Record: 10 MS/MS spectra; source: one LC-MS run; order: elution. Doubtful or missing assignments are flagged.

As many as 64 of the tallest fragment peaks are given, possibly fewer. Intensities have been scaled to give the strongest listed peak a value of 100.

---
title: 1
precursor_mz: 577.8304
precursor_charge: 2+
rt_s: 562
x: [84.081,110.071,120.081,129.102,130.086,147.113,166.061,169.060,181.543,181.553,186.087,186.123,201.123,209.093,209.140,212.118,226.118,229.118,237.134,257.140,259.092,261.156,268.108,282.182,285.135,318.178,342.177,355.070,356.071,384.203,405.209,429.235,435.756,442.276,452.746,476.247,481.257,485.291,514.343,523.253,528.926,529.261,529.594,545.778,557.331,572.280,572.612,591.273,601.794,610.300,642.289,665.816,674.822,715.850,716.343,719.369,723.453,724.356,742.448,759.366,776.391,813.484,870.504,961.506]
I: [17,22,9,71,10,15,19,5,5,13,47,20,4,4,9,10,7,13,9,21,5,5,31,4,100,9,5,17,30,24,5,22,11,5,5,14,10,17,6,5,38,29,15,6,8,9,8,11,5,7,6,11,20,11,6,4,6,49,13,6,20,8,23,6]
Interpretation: ANVGAGKKPK(prop)E - 90%
Marked peaks: 84.081 -> imm(K-NH3); 169.060 -> b2-NH3; 186.087 -> b2; 342.177 -> b4; 429.235 -> y3; 435.756 -> y8++; 485.291 -> y9++; 557.331 -> y4; 742.448 -> y6; 813.484 -> y7; 870.504 -> y8

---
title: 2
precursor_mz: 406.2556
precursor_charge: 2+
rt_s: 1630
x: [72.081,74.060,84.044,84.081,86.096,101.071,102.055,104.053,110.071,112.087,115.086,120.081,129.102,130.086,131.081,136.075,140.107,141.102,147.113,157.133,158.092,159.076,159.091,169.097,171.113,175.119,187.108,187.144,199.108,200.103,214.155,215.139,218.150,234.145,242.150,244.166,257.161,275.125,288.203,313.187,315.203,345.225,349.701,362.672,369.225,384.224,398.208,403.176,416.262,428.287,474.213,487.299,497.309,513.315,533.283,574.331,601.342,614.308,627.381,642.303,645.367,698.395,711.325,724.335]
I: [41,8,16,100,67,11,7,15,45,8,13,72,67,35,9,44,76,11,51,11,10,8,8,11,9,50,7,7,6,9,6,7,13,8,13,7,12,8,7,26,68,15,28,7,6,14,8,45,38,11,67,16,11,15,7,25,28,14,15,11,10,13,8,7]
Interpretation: K(prop)GAAIPAK - 90%
Marked peaks: 84.081 -> imm(K-NH3); 86.096 -> imm(L/I); 129.102 -> y1-H2O; 130.086 -> y1-NH3; 147.113 -> y1; 157.133 -> a1; 200.103 -> int. GAA; 214.155 -> a2; 218.150 -> y2; 242.150 -> b2; 313.187 -> b3; 315.203 -> y3; 384.224 -> b4; 428.287 -> y4; 497.309 -> b5; 627.381 -> y7

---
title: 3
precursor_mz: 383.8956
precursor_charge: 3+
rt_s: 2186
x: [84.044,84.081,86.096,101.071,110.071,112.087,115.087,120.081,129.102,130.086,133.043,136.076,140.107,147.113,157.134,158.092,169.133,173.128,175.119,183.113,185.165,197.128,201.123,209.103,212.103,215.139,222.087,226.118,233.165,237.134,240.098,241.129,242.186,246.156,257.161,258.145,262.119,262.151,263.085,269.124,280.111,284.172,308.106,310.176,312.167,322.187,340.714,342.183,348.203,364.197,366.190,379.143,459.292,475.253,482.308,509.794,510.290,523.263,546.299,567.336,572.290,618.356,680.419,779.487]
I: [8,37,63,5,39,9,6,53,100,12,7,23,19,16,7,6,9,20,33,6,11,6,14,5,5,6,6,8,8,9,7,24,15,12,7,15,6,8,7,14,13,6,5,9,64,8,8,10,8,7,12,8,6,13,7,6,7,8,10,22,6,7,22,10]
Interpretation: IQEVLK(prop)HAR - 90%
Marked peaks: 84.044 -> imm(E-H2O); 86.096 -> imm(L/I); 101.071 -> imm(Q); 110.071 -> imm(H); 112.087 -> imm(R-NH3); 158.092 -> y1-NH3; 175.119 -> y1; 246.156 -> y2; 284.172 -> y4++; 340.714 -> y5++; 366.190 -> y3-NH3; 509.794 -> y8-H2O++; 510.290 -> y8-NH3++; 567.336 -> y4; 680.419 -> y5; 779.487 -> y6

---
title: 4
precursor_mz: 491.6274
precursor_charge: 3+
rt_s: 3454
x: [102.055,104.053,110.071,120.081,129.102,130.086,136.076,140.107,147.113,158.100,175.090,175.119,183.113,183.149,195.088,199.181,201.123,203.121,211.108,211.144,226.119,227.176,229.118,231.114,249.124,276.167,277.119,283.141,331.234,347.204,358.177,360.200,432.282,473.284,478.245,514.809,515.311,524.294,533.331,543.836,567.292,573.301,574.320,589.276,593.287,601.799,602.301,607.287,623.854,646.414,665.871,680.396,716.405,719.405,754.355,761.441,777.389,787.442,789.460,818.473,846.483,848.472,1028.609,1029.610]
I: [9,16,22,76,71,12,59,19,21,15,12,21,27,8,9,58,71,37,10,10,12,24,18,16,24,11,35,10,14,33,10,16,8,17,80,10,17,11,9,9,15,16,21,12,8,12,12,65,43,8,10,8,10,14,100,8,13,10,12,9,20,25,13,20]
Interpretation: LLVGNKSDLTTK(prop)K - 90%
Marked peaks: 129.102 -> y1-H2O; 130.086 -> y1-NH3; 147.113 -> y1; 199.181 -> a2; 227.176 -> b2; 331.234 -> y2; 432.282 -> y3; 533.331 -> y4; 574.320 -> y10++; 623.854 -> y11++; 646.414 -> y5; 680.396 -> y12++; 761.441 -> y6; 848.472 -> y7

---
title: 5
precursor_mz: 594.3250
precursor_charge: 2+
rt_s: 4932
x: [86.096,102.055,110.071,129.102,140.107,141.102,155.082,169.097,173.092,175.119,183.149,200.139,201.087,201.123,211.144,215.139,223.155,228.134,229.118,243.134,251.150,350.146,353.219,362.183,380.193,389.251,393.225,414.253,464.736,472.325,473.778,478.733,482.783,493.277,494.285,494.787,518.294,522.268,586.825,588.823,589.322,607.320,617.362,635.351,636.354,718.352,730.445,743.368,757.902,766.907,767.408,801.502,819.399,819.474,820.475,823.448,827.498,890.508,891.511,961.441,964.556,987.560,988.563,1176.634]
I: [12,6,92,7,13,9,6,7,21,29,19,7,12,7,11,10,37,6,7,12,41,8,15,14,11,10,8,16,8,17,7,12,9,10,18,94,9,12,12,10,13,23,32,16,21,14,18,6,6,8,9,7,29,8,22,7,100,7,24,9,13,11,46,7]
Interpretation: AEPAK(prop)IEAFR - 40%
Marked peaks: 86.096 -> imm(L/I); 102.055 -> imm(E); 173.092 -> a2; 175.119 -> y1; 201.087 -> b2; 393.225 -> y3; 494.285 -> y8++; 522.268 -> y4; 635.351 -> y5; 819.474 -> y6; 890.508 -> y7; 987.560 -> y8

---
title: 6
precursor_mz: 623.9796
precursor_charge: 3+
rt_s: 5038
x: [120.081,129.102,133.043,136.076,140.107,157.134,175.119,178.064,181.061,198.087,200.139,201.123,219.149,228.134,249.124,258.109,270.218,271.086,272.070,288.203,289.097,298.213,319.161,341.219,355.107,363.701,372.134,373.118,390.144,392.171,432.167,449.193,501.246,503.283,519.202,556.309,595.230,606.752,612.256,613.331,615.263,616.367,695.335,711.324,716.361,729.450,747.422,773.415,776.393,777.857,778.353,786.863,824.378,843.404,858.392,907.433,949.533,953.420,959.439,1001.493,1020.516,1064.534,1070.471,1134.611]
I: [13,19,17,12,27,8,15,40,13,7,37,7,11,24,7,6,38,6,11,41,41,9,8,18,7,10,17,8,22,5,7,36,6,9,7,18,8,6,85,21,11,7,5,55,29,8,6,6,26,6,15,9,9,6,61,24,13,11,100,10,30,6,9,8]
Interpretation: K(prop)LQEFSKEEEYDIR - 70%
Marked peaks: 120.081 -> imm(F); 136.076 -> imm(Y); 157.134 -> a1; 175.119 -> y1; 270.218 -> a2; 288.203 -> y2; 298.213 -> b2; 695.335 -> y5; 777.857 -> y12-H2O++; 778.353 -> y12-NH3++; 786.863 -> y12++; 824.378 -> y6; 843.404 -> y13++; 953.420 -> y7

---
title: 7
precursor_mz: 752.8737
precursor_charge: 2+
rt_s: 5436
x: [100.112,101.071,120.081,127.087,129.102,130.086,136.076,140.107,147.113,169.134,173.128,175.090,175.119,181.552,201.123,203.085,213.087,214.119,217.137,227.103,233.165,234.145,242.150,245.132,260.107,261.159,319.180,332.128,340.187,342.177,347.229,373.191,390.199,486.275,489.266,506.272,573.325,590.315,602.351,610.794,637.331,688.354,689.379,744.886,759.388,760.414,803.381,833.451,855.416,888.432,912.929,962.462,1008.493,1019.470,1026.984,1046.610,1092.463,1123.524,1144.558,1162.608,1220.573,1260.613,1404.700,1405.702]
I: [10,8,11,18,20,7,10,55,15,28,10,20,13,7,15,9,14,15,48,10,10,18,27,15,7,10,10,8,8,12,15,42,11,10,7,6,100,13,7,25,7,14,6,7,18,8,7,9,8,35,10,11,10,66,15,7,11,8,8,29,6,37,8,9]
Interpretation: IMGK(prop)MEADPELSK - 90%
Marked peaks: 129.102 -> y1-H2O; 130.086 -> y1-NH3; 147.113 -> y1; 217.137 -> a2; 234.145 -> y2; 245.132 -> b2; 332.128 -> int. MEA; 340.187 -> int. PEL; 347.229 -> y3; 373.191 -> int. MGK(prop); 486.275 -> b4; 573.325 -> y5; 688.354 -> y6; 759.388 -> y7; 888.432 -> y8; 1019.470 -> y9; 1260.613 -> y11

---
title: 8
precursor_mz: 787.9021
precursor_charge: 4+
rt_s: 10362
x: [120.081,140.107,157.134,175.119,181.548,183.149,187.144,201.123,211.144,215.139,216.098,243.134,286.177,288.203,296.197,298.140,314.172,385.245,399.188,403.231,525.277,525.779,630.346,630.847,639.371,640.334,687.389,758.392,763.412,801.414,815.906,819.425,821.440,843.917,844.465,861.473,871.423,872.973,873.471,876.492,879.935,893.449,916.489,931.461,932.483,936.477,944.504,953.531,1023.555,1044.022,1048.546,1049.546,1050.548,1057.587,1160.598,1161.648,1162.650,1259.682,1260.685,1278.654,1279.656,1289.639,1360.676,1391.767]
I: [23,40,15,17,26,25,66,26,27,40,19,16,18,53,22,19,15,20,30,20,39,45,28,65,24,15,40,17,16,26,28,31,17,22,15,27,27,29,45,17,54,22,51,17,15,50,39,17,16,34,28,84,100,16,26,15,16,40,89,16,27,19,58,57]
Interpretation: LTK(prop)DFSALESQLQDTQELLQEENRQK as its M+1 isotope - 40%
Marked peaks: 120.081 -> imm(F); 187.144 -> a2; 215.139 -> b2; 314.172 -> int. ALE; 758.392 -> y12++; 801.414 -> b7-H2O; 815.906 -> y13++; 819.425 -> b7; 871.423 -> y14-NH3++; 879.935 -> y14++; 931.461 -> y7; 936.477 -> y15++; 1044.022 -> y17++

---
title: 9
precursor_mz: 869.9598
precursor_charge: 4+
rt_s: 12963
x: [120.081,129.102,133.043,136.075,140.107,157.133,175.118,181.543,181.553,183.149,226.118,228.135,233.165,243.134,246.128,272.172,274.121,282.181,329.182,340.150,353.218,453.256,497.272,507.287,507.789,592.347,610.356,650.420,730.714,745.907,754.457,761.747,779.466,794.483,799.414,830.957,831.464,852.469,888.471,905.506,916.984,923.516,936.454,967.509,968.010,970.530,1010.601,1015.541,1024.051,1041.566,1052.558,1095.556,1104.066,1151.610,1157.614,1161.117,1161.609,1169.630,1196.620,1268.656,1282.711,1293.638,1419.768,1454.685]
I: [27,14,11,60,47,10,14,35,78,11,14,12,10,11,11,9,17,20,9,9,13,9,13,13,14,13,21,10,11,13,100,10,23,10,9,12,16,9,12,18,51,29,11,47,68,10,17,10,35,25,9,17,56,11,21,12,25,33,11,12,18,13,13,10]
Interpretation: GSPK(prop)ALALEYALC(cam)LTGDGLAHLQATDPQQLLR - 90%
Marked peaks: 133.043 -> imm(C(cam)); 136.075 -> imm(Y); 175.118 -> y1; 226.118 -> int. PQ; 243.134 -> int. LE; 246.128 -> int. LC(cam)-CO; 274.121 -> int. LC(cam); 282.181 -> int. PK(prop); 353.218 -> int. PK(prop)A; 453.256 -> b9-H2O++; 497.272 -> b5; 592.347 -> b6-H2O; 610.356 -> b6; 650.420 -> int. PK(prop)ALAL; 745.907 -> y13++; 754.457 -> y6; 794.483 -> b8; 830.957 -> y15++; 831.464 -> y15++ M+1; 888.471 -> y16++; 905.506 -> b9-H2O; 916.984 -> y17++; 923.516 -> b9; 967.509 -> y18++; 968.010 -> y18++ M+1; 970.530 -> y8; 1015.541 -> y19-NH3++; 1024.051 -> y19++; 1041.566 -> y9; 1095.556 -> y20-NH3++; 1104.066 -> y20++; 1151.610 -> y10-H2O; 1157.614 -> b11; 1169.630 -> y10; 1268.656 -> y23-H2O++; 1282.711 -> y11; 1419.768 -> y12

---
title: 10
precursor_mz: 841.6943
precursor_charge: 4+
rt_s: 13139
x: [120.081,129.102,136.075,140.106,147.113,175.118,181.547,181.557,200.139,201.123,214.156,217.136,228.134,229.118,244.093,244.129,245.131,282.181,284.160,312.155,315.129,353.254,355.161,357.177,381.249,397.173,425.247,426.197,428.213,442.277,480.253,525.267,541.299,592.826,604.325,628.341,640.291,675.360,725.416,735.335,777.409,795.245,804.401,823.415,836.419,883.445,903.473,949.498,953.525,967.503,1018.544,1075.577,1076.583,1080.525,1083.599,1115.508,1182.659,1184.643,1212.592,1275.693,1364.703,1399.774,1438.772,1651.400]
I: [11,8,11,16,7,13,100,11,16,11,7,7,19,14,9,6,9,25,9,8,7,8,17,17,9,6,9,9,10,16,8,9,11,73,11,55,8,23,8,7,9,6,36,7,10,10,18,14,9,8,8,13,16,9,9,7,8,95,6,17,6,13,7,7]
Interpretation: NLEALALDLMEPEQAVDLTLPK(prop)VEAMNK(prop)R - 40%
Marked peaks: 175.118 -> y1; 200.139 -> a2; 228.134 -> b2; 355.161 -> int. PEQ; 357.177 -> b3; 381.249 -> int. PK(prop)V; 426.197 -> int. PEQA; 428.213 -> b4; 525.267 -> int. PEQAV; 541.299 -> b5; 592.826 -> y9++; 604.325 -> y4; 640.291 -> int. PEQAVD; 675.360 -> y5; 725.416 -> b7; 804.401 -> y6; 823.415 -> b8-NH3; 903.473 -> y7; 953.525 -> b9; 1018.544 -> y17-H2O++; 1184.643 -> y9

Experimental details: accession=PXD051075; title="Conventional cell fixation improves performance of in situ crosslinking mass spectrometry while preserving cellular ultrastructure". The study covers Escherichia coli and Homo sapiens. Sample conditions: strain: A549; material: cells; treatment: no fixation; dose: 1 mM labeling reagent; time: 30 min labeling; medium: Ham's F-12K with 10% FBS. For digestion, trypsin was used. Fragmentation by HCD; spectra measured on Orbitrap Eclipse.